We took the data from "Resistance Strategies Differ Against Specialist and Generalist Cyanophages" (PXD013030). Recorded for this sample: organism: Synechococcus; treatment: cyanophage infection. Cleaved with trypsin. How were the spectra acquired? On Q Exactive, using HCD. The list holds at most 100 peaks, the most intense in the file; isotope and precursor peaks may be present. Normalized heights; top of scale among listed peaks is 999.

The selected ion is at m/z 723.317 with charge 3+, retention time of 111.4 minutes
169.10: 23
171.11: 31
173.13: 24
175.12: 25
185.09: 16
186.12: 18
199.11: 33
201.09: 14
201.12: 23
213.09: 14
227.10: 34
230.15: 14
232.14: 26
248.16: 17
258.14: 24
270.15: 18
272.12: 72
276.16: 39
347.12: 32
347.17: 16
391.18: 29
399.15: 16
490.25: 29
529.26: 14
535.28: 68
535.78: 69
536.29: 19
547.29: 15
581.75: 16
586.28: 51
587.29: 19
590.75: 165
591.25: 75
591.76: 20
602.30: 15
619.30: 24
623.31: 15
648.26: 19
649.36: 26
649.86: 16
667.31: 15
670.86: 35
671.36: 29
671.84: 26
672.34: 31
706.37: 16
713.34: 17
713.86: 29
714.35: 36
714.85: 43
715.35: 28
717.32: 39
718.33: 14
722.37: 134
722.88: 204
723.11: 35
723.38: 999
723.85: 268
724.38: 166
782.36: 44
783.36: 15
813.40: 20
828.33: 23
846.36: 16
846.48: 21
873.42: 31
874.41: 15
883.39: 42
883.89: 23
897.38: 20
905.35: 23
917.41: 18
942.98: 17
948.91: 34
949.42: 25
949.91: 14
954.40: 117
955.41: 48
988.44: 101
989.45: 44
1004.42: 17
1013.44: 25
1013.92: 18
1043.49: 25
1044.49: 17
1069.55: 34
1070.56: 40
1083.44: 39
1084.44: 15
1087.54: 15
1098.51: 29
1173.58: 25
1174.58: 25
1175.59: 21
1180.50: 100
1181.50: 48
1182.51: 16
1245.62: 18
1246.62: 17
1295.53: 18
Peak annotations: {"276.16": "y2", "391.18": "y3", "490.25": "y4", "619.30": "y5", "782.36": "y6", "897.38": "y7", "954.40": "y8", "1083.44": "y9", "1180.50": "y10", "590.75": "y10^2", "1295.53": "y11", "648.26": "y11^2", "883.39": "y16^2", "948.91": "y17^2", "1013.44": "y18^2", "272.12": "b3", "873.42": "b9", "988.44": "b10", "258.14": "y2-H2O", "581.75": "y10-H2O^2", "846.36": "y15-NH3^2", "1004.42": "y18-H2O^2", "717.32": "precursor-H2O^3", "171.11": "GI internal", "185.09": "DP-CO internal", "186.12": "GK internal", "199.11": "PE-CO internal", "201.09": "AE internal", "213.09": "DP internal", "227.10": "PE internal", "399.15": "DPEG internal", "591.25": "y10^2 isotope", "591.76": "y10^2 2nd isotope", "783.36": "y6 isotope", "883.89": "y16^2 isotope", "949.42": "y17^2 isotope", "949.91": "y17^2 2nd isotope", "955.41": "y8 isotope", "989.45": "b10 isotope", "1084.44": "y9 isotope", "1181.50": "y10 isotope", "1182.51": "y10 2nd isotope"}
Plausible peptides:
1) AAEMGKDGIDPEGDYEVDEK, 99%
Modified residues: none | Chemical formula: C90H138N22O38S | Calculated monoisotopic mass: 2166.9263 Da | Matched intensity: 34% | Cleavages seen: 13 of 19 | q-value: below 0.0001 | Precursor neutral mass: 2166.929 Da